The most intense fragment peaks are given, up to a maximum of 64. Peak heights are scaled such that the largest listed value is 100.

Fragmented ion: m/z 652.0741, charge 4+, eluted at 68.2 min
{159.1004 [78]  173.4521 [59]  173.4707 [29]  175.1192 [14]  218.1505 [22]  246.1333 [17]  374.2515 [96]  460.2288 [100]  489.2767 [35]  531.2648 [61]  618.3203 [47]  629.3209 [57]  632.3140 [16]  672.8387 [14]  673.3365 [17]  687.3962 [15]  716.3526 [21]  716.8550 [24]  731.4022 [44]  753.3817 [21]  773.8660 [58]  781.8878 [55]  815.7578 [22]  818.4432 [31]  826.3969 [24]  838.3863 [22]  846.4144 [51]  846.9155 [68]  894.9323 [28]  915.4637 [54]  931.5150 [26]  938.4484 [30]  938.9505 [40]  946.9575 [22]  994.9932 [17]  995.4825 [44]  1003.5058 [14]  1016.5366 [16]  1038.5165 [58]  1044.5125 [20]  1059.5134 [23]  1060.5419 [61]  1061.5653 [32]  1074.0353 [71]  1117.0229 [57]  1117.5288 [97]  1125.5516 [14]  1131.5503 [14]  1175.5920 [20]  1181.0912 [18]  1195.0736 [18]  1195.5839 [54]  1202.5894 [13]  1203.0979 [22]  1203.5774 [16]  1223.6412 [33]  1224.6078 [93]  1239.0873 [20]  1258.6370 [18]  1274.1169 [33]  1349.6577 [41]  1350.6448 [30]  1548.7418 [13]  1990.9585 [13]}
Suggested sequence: ISRDELSLEDSSRGESPVTADVSR, confident
Modifications: none
Monoisotopic mass: 2604.2627 Da
Matched intensity: 74%
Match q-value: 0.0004
Taxon: Mus musculus
Measured neutral mass: 2604.267 Da
Fragment matches: 175.12 y1 | 159.10 z1 | 246.13 z2 | 460.23 z4 | 531.26 z5 | 632.31 z6 | 915.46 z9 | 1044.51 z10 | 629.32 z12^2+ | 672.84 z13^2+ | 716.35 z14^2+ | 773.87 z15^2+ | 838.39 z16^2+ | 894.93 z17^2+ | 994.99 z19^2+ | 1059.51 z20^2+ | 1117.02 z21^2+ | 1195.07 z22^2+ | 218.15 c2 | 374.25 c3 | 489.28 c4 | 618.32 c5 | 731.40 c6 | 818.44 c7 | 931.52 c8 | 1175.59 c10 | 1349.66 c12 | 753.38 c13^2+ | 781.89 c14^2+ | 846.41 c15^2+ | 938.45 c17^2+ | 1038.52 c19^2+ | 1074.04 c20^2+ | 1131.55 c21^2+ | 1181.09 c22^2+ | 1224.61 c23^2+ | 1258.64 z12+H | 673.34 z13^2+ isotope | 716.86 z14^2+ isotope | 846.92 c15^2+ isotope | 938.95 c17^2+ isotope | 1117.53 z21^2+ isotope

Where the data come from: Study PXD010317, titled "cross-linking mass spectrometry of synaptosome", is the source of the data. Species sampled: Mus musculus. Conditions of this sample: run type: fraction series; strain: C57BL/6; material: cerebellum; extract: synaptosome fraction; treatment: DSSO cross-linking; fraction: SCX fraction 17. The protease used was trypsin. Fragmentation by ETD; spectra measured on LTQ Orbitrap Elite.